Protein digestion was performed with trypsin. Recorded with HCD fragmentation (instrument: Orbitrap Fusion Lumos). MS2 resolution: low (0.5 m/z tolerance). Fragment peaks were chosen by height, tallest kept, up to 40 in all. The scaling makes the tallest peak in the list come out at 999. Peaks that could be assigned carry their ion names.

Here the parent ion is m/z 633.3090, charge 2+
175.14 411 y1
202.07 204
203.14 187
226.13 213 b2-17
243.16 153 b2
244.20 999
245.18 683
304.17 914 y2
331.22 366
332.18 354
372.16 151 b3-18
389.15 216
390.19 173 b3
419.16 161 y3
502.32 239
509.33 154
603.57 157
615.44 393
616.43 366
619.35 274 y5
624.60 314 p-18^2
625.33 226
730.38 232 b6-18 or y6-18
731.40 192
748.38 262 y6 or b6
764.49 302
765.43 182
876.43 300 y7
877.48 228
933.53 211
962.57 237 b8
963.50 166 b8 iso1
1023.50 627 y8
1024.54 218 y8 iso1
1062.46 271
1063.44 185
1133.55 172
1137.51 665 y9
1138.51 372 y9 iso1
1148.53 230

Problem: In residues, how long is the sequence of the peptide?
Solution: Length: 10 residues.

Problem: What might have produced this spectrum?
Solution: KNFQETVDER, 99%

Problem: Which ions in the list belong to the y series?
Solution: y1, y2, y3, y5, y7, y8 and y9.